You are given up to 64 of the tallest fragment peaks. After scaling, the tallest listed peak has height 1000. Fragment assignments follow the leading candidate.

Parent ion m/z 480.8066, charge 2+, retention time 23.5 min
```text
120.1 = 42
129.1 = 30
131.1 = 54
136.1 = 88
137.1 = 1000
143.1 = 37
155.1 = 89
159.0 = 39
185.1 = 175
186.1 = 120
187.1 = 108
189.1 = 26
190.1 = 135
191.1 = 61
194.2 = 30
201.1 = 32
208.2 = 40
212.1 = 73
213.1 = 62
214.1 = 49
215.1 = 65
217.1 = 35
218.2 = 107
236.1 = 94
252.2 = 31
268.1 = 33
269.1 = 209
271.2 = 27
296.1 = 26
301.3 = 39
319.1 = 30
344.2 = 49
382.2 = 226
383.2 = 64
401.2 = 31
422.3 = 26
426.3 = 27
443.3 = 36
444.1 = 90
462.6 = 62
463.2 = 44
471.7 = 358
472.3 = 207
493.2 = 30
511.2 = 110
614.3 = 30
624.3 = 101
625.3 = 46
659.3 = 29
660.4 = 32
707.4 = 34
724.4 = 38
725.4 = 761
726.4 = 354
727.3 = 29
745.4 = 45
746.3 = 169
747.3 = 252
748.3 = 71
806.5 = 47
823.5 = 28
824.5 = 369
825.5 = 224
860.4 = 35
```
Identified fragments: 155.1 [y1+] | 212.1 [y2+] | 269.1 [y3+] | 382.2 [y4+] | 511.2 [y5+] | 624.3 [y6+] | 725.4 [y7+] | 824.5 [y8+] | 236.1 [b2+] | 137.1 [y1-H2O+] | 194.2 [y2-H2O+] | 252.2 [y3-NH3+] | 493.2 [y5-H2O+] | 707.4 [y7-H2O+] | 218.2 [b2-H2O+] | 319.1 [b3-H2O+] | 208.2 [a2+] | 422.3 [a4+] | 471.7 [parent-H2O++] | 383.2 [y4+ iso1] | 625.3 [y6+ iso1] | 726.4 [y7+ iso1] | 825.5 [y8+ iso1]
Shortlist:
- K[Label:13C(6)15N(2)]VTLELGGK[Label:13C(6)15N(2)], firm, 99%
Precursor error: +0.0 ppm
Share of listed intensity explained: 63%
Cleavages seen: 8 of 8
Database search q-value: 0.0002
Observed mass: 959.599 Da
Residues whose order the peaks leave open: none

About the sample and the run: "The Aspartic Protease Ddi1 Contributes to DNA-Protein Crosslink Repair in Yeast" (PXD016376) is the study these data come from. Biological source: Saccharomyces cerevisiae. Conditions of this sample: material: chromatin fraction. The proteins underwent trypsin digestion. Mass spectrometer: Orbitrap Fusion. Fragmentation method: HCD. Expect fragment mass errors of up to 0.5 m/z.